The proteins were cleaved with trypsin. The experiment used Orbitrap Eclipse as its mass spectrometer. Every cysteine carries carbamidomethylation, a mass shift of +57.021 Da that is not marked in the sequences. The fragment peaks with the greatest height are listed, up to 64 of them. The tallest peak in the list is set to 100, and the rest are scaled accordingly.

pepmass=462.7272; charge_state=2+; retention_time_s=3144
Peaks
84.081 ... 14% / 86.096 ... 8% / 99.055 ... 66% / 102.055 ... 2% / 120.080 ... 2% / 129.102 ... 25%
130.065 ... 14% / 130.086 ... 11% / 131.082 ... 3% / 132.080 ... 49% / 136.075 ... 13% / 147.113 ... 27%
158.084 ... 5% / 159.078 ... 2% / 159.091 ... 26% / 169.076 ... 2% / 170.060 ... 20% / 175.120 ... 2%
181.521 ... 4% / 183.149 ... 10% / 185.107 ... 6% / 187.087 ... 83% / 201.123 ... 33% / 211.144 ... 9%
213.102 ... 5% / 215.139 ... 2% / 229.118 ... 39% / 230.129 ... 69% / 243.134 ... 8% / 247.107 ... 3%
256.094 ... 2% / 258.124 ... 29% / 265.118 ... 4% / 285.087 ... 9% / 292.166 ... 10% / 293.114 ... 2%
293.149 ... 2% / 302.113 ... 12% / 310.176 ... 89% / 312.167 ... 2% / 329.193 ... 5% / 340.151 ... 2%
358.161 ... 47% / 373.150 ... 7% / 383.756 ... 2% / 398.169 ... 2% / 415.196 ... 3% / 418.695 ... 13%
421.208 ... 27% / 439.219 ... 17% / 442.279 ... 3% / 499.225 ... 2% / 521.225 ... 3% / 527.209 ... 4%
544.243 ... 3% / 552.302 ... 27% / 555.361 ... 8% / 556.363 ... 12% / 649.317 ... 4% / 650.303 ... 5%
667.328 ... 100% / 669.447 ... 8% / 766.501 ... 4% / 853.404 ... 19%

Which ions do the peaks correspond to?
K-NH3 immonium = 84.081 | L/I immonium = 86.096 | E immonium = 102.055 | y1-H2O = 129.102 | y1-NH3 = 130.086 | Y immonium = 136.075 | y1 = 147.113 | W immonium = 159.091 | int. DL-CO = 201.123 | int. LE-CO = 215.139 | int. DL = 229.118 | a2 = 230.129 | int. LE = 243.134 | b2 = 258.124 | int. EY-CO = 265.118 | y2-H2O = 292.166 | int. EY = 293.114 | y2-NH3 = 293.149 | int. WD = 302.113 | y2 = 310.176 | int. DLE-H2O = 340.151 | int. DLE = 358.161 | b3 = 373.150 | int. WDL = 415.196 | y6-NH3(2+) = 418.695 | y3-H2O = 421.208 | y3 = 439.219 | int. DLEY = 521.225 | int. WDLE = 544.243 | y4 = 552.302 | y5-H2O = 649.317 | y5-NH3 = 650.303 | y5 = 667.328 | y6 = 853.404

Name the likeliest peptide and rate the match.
{"AWDLEYK": 0.99}

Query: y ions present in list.
y1, y2, y3, y4, y5 and y6.

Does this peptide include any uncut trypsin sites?
Missed cleavages: none.

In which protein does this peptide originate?
Eukaryotic porin protein (TGME49_263300, A0A125YUK0), residues 24 to 30.

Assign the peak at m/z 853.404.
The ion y6 accounts for m/z 853.404: the last 6 residues (WDLEYK), charge 1+.